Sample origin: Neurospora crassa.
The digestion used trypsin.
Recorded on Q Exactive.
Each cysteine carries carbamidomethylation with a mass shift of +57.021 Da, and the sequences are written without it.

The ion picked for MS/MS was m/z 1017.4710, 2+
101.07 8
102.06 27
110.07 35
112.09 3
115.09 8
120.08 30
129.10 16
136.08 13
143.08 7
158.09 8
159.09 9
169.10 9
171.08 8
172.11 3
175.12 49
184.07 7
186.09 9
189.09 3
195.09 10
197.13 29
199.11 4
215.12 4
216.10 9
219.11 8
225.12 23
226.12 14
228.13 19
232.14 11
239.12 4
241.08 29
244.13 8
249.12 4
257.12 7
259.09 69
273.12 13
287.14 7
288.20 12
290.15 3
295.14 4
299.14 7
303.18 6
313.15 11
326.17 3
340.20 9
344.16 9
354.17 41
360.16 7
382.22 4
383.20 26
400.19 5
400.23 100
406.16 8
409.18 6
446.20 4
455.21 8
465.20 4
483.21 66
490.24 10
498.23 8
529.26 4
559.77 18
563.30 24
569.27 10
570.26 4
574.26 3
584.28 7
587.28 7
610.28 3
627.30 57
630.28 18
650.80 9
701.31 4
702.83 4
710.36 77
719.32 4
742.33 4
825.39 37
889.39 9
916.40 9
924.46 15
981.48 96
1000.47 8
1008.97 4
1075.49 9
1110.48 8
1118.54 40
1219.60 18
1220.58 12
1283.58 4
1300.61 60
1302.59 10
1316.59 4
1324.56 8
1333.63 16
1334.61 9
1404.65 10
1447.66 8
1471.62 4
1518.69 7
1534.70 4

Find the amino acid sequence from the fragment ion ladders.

Precursor (2+) at m/z 1017.4710: neutral mass 2032.927 Da.

y ions read from the C-terminal end; the starting point is water plus a proton (19.018):
y1 175.12: +156.10 = R
y2 232.14: +57.02 = G
y3 303.18: +71.04 = A
y4 400.23: +97.05 = P
y5 563.30: +163.07 = Y
y6 710.36: +147.06 = F
y7 825.39: +115.03 = D
y8 924.46: +99.07 = V
y9 981.48: +57.02 = G
y10 1118.54: +137.06 = H
y11 1219.60: +101.06 = T
y12 1333.63: +114.03 = N
y13 1404.65: +71.02 = A
From the last y ion to the whole peptide (MH+): 629.28 = a gap of unknown composition

For the b series, read from the N-terminus and start from a proton (1.007):
b? 225.12: +224.11 = a gap of unknown composition
b? 354.17: +129.05 = E
b? 483.21: +129.04 = E
b? 630.28: +147.07 = F
b? 701.31: +71.03 = A
b? 916.40: +215.09 = a gap, perhaps N + T, or Q + S
b? 1110.48: +194.08 = a gap, perhaps G + H
b? 1324.56: +214.08 = a gap, perhaps D + V

That gives [224.11 Da]EEFANTHGVDFYPAGR; these steps do not settle the rest.

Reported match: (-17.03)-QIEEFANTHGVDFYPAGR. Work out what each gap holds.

(-17.03)-QI weighs 224.116, for the gap of 224.11.
Whole peptide: calculated 2032.928 Da, measured 2032.927.

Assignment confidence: 99%
What each peak is: [(175.12, "y(1)"), (232.14, "y(2)"), (303.18, "y(3)"), (400.23, "y(4)"), (563.30, "y(5)"), (710.36, "y(6)"), (825.39, "y(7)"), (924.46, "y(8)"), (981.48, "y(9)"), (1118.54, "y(10)"), (559.77, "y(10)++"), (1219.60, "y(11)"), (1333.63, "y(12)"), (1404.65, "y(13)"), (702.83, "y(13)++"), (225.12, "b(2)"), (354.17, "b(3)"), (483.21, "b(4)"), (630.28, "b(5)"), (701.31, "b(6)"), (916.40, "b(8)"), (1110.48, "b(10)"), (1324.56, "b(12)"), (158.09, "y(1)-NH3"), (215.12, "y(2)-NH3"), (382.22, "y(4)-H2O"), (383.20, "y(4)-NH3"), (1316.59, "y(12)-NH3"), (1534.70, "y(14)-NH3"), (465.20, "b(4)-H2O"), (197.13, "a(2)"), (326.17, "a(3)"), (455.21, "a(4)"), (1008.97, "parent-NH3++"), (169.10, "int(PA)"), (186.09, "int(AN)"), (195.09, "int(HG)"), (216.10, "int(NT)"), (219.11, "int(FA)"), (226.12, "int(PAG)"), (239.12, "int(TH)"), (241.08, "int(EE-H2O)"), (259.09, "int(EE)"), (287.14, "int(ANT)"), (406.16, "int(EEF)"), (409.18, "int(HGVD)"), (101.07, "immonium Q"), (102.06, "immonium E"), (110.07, "immonium H"), (112.09, "immonium R-NH3"), (120.08, "immonium F"), (136.08, "immonium Y")]